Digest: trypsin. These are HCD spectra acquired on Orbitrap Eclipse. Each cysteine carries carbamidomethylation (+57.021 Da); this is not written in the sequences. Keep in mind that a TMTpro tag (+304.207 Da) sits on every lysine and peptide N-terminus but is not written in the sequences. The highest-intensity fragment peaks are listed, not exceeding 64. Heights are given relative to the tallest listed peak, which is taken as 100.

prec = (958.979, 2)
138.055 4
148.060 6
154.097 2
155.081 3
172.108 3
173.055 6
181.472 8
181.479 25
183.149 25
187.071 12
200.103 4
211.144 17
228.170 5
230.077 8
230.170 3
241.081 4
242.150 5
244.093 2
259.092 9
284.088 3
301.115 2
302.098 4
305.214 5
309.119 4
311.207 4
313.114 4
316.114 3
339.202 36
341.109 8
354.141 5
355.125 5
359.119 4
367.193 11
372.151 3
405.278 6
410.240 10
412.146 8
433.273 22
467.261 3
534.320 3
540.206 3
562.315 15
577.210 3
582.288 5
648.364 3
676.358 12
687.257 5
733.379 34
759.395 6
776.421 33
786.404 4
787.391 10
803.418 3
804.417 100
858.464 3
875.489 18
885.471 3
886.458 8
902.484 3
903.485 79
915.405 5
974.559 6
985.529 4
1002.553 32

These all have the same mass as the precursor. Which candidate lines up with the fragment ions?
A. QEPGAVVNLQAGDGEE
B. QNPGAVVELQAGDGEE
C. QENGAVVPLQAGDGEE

C fits best. Totals of matched b and y ions: 4 for A, 3 for B and 10 for C.

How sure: 99%
Marked peaks: b5 804.417 | b6 903.485 | PLQ internal 339.202 | b4 733.379 | a5 776.421 | b7 1002.553 | PL-CO internal 183.149 | b1 433.273 | a6 875.489 | PL internal 211.144 | b2 562.315 | b3 676.358 | GE internal 187.071 | b5-NH3 787.391 | PLQA internal 410.240 | y2-H2O 259.092 | b6-NH3 886.458 | GDG internal 230.077 | a1 405.278 | a7 974.559 | GD internal 173.055 | y1 148.060 | y7-H2O 687.257 | LQ internal 242.150 | intact tag 305.214 | PLQAGD internal 582.288 | y9 915.405 | DGE internal 302.098 | QA internal 200.103 | GDGE internal 359.119 | b5-H2O 786.404 | b7-NH3 985.529 | a2 534.320 | y6 577.210 | QA-CO internal 172.108 | ENGA internal 372.151 | y3-H2O 316.114 | a3 648.364 | PLQAG internal 467.261 | b6-H2O 885.471 | DGE-H2O internal 284.088 | EN internal 244.093 | ENG internal 301.115